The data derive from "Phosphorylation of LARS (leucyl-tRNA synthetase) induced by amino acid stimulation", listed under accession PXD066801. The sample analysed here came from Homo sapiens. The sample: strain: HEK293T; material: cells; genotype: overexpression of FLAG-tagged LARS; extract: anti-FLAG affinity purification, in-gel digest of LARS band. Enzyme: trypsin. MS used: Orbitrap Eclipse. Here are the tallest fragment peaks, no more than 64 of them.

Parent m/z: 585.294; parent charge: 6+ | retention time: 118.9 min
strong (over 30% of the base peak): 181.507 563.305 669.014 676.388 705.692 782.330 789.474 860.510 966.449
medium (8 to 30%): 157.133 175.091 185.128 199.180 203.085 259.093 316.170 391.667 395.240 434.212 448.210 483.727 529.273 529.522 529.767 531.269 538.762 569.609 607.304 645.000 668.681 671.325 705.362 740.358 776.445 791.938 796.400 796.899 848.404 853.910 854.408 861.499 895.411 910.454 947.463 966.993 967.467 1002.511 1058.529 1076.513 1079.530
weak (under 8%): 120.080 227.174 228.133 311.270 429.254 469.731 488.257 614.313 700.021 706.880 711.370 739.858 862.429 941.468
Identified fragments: 175.09: a2; 203.09: b2; 316.17: b3; 429.25: b4; 488.26: y8++; 531.27: y13+++; 569.61: y14+++; 607.30: y15+++; 614.31: y10++; 645.00: y16+++; 668.68: y17+++; 669.01: y17+++ isotope; 671.33: y11++; 711.37: y18+++; 739.86: y12++; 740.36: y12++ isotope; 796.40: y13++; 796.90: y13++ isotope; 848.40: b8; 853.91: y14++; 854.41: y14++ isotope; 862.43: y7; 910.45: y15++; 947.46: b9; 966.99: y16++; 1002.51: y17++; 1076.51: b10
First choice: MALIQM[Oxidation]GSVEEAVQALIDLHNHDLGENHHLR
Est. probability: 0.99
Modifications: oxidation on M6; Chemical formula: C149H240N46O48S2; Calculated mass: 3505.7195 Da; Bonds covered: 17 of 30; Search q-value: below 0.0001; Protein match: Polypyrimidine tract-binding protein 1 (PTBP1, P26599); Protein positions: 519-549; Species: Homo sapiens